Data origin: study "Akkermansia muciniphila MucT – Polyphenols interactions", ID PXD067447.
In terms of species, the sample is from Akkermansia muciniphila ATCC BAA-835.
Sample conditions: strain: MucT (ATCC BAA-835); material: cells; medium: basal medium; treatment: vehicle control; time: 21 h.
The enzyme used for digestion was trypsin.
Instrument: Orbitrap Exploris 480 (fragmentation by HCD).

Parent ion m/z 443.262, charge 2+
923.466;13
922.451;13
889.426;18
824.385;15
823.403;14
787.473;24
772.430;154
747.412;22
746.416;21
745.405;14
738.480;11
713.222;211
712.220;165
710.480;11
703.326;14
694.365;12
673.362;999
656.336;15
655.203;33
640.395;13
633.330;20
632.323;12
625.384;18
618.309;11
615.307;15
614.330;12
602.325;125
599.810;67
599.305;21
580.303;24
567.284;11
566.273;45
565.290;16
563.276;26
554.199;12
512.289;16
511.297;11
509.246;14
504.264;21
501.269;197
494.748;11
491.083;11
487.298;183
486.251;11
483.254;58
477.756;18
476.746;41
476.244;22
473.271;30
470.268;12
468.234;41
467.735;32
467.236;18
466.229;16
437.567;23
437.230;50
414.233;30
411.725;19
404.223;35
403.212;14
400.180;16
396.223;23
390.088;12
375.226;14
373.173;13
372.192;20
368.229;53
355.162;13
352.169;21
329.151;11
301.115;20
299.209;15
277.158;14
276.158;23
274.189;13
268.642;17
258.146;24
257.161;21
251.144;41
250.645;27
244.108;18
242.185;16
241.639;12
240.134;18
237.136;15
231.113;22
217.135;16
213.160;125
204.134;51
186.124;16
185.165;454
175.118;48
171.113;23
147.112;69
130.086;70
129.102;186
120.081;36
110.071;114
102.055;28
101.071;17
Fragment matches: 175.118 y1 | 274.189 y2 | 487.298 y4 | 602.325 y5 | 673.362 y6 | 772.430 y7 | 213.160 b2 | 257.161 y2-NH3 | 470.268 y4-NH3 | 656.336 y6-NH3 | 185.165 a2 | 171.113 int VA | 301.115 int ADN | 400.180 int VADN
Candidates, best first: {"LVADNVVR": "high"}
Molecular formula: C38H68N12O12 | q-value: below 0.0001 | Source protein: Tetratricopeptide repeat protein (Amuc_0965, B2UQR2) | Position in protein: 119-126 | Protein's organism: Akkermansia muciniphila | Order taken from the database: N5-V6
Apparently also in the isolation window: KGWAHLQEVEK/3 at m/z 442.24, with 147.112 y1 | 186.124 b2 | 375.226 y3 | 504.264 y4 | 632.323 y5 | 745.405 y6